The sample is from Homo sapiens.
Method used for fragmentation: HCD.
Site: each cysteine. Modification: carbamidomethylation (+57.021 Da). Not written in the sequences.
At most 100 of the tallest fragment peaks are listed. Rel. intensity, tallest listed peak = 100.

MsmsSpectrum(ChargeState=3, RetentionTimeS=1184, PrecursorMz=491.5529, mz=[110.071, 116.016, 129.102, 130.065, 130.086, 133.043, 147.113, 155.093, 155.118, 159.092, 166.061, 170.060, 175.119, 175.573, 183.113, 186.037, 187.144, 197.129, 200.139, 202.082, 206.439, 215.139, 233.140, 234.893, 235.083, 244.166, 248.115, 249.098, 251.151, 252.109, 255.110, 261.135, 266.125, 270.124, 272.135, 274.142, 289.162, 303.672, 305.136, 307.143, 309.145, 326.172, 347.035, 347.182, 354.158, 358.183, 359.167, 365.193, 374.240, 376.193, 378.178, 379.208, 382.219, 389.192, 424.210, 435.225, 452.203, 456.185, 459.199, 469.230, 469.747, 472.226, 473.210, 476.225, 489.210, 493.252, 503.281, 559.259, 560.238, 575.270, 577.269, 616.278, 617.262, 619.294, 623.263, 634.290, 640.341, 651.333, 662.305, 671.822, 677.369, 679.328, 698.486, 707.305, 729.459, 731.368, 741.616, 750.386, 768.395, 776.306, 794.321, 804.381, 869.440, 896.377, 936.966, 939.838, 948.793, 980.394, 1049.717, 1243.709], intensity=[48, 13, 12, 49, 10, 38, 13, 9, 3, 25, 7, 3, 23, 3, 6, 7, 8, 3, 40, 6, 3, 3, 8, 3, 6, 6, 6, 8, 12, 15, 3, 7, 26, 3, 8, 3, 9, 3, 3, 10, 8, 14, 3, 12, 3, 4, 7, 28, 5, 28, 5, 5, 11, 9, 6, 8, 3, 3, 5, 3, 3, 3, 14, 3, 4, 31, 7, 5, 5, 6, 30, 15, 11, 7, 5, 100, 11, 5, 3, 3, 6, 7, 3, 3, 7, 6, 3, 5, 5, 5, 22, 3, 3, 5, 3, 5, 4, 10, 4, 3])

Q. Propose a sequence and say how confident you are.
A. NIHQWCGSNSNR
Certainty: confident
Lower-ranked matches: none close

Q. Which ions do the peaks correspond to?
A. {"175.119": "y1+ +R", "289.162": "y2+ +N", "376.193": "y3+ +S", "577.269": "y5+ +SN", "634.290": "y6+ +G", "794.321": "y7+ +C", "980.394": "y8+ +W", "623.263": "y10++ +HQ", "365.193": "b3+ +NIH", "493.252": "b4+ +Q", "679.328": "b5+ +W", "896.377": "b7+ +CG", "272.135": "y2-NH3+", "358.183": "y3-H2O+", "359.167": "y3-NH3+", "472.226": "y4-H2O+", "473.210": "y4-NH3+", "559.259": "y5-H2O+", "560.238": "y5-NH3+", "616.278": "y6-H2O+", "617.262": "y6-NH3+", "776.306": "y7-H2O+", "347.182": "b3-H2O+", "476.225": "b4-NH3+", "662.305": "b5-NH3+", "200.139": "a2+", "651.333": "a5+", "202.082": "SN internal", "251.151": "IH internal", "266.125": "HQ internal", "379.208": "IHQ internal", "452.203": "HQW internal", "110.071": "imm. H", "133.043": "imm. C(cam)", "159.092": "imm. W"}

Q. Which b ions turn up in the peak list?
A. b3, b4, b5 and b7.